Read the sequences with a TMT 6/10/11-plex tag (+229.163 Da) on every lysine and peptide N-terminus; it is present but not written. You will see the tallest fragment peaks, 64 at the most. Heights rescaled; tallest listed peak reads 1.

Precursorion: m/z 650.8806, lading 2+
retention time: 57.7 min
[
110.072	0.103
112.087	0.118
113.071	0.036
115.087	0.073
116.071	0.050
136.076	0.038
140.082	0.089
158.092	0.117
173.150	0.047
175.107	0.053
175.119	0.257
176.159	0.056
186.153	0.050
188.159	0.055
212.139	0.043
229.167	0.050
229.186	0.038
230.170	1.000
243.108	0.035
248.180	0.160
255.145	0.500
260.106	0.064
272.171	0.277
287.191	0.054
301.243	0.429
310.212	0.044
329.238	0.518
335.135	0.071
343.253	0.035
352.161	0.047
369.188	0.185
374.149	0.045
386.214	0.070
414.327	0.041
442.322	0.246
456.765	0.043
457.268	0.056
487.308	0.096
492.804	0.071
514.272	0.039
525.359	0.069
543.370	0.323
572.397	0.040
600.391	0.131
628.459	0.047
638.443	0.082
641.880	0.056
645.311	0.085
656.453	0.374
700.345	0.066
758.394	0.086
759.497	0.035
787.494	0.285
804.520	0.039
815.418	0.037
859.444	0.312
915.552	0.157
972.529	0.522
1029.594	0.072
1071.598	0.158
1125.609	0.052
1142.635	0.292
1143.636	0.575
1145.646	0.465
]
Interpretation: VRSWSLAPR
Match confidence: 90%
Molecular formula: C56[13C]4H98N17[15N]O14
Mass error: -11.4 ppm
Explained intensity: 40%
Organism: Equus caballus
Labelled peaks: y1 at 175.12, y2 at 272.17, y8 at 972.53, b1 at 329.24, b7 at 1029.59, y1-NH3 at 158.09, y2-NH3 at 255.15, a1 at 301.24, prec-H2O++ at 641.88, imm. R-NH3 at 112.09, tag ion at 230.17

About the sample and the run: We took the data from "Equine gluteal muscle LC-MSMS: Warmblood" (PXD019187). The biological source of the sample is Equus caballus. Conditions of this sample: strain: Warmblood; material: gluteus medius muscle; mixed groups: myofibrillar myopathy and control horses in one TMT10 set; extract: RIPA buffer protein extract, tryptic peptides. The peptides result from digestion with trypsin. Instrument | Q Exactive HF.